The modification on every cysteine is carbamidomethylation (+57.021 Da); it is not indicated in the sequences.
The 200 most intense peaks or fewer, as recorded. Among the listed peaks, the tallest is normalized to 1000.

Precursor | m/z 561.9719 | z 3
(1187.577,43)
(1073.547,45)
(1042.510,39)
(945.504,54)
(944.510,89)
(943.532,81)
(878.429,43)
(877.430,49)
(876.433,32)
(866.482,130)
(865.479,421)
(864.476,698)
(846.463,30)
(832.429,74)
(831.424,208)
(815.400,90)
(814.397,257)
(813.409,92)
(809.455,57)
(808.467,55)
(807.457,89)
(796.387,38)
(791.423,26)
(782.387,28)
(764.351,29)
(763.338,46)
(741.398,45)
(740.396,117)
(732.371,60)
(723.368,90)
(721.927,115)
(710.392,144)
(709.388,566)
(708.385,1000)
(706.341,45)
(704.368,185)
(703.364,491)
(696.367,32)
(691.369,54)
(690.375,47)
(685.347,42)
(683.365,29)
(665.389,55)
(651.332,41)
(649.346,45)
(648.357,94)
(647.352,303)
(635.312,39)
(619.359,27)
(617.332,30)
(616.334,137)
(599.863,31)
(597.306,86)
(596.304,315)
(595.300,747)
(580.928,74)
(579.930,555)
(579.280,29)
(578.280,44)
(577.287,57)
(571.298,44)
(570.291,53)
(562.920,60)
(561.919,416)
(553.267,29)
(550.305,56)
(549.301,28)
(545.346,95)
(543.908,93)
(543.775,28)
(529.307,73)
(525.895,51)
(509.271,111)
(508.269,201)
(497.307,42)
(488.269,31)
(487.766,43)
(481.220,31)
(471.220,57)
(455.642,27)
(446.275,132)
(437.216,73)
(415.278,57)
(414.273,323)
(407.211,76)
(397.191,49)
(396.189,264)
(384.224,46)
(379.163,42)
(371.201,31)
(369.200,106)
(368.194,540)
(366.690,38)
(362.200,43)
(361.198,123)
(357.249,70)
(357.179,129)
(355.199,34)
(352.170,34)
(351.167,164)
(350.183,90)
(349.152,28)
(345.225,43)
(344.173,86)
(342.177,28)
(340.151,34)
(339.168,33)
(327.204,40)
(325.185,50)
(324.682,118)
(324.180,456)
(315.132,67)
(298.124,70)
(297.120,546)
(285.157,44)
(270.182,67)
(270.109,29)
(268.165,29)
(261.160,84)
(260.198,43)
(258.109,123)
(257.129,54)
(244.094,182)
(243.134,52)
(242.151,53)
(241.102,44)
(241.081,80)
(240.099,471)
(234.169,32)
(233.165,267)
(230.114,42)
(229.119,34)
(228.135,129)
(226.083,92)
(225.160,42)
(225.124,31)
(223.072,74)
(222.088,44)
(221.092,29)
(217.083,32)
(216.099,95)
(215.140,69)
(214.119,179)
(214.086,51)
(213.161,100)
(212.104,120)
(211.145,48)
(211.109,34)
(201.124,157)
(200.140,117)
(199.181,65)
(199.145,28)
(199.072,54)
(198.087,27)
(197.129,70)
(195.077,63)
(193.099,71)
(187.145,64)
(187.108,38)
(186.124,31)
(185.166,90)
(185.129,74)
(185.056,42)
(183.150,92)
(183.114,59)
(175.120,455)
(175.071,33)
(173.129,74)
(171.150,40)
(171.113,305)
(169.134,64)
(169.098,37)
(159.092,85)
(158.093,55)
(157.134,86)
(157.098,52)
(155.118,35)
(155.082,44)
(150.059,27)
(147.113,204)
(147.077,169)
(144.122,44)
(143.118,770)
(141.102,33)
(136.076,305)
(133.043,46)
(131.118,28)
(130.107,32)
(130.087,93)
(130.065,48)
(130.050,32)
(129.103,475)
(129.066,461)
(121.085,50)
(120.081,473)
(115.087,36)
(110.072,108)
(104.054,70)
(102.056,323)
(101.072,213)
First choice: GIVNLNELQSSDGPLK
Match probability: 0.99
Competing matches: nothing close
Monoisotopic mass: 1682.8839 Da
Precursor mass error: +5.9 ppm
Intensity explained: 22%
Bond coverage: 13 of 15
Measured neutral mass: 1682.894 Da
Fragment ions: 101.072 [Imm-Q] | 102.056 [Imm-E] | 129.103 [y1-H2O] | 130.087 [y1-NH3] | 143.118 [a2] | 144.122 [a2 13C] | 147.113 [y1] | 171.113 [b2] | 260.198 [y2] | 270.182 [b3] | 357.249 [y3] | 384.224 [b4] | 407.211 [y8-H2O(2+)] | 414.273 [y4] | 415.278 [y4 13C] | 497.307 [b5] | 616.334 [y6] | 617.332 [y6 13C] | 685.347 [y7-H2O] | 703.364 [y7] | 704.368 [y7 13C] | 723.368 [b7-NH3] | 740.396 [b7] | 741.398 [b7 13C] | 813.409 [y8-H2O] | 814.397 [y8-NH3] | 815.400 [y8-NH3 13C] | 831.424 [y8] | 832.429 [y8 13C] | 944.510 [y9] | 1073.547 [y10]

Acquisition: Sample origin: Homo sapiens. Sample details: material: colorectal tissue, microdissected cells (FFPE); clinical group: cancer. The digestion used trypsin. How were the ions fragmented? By HCD.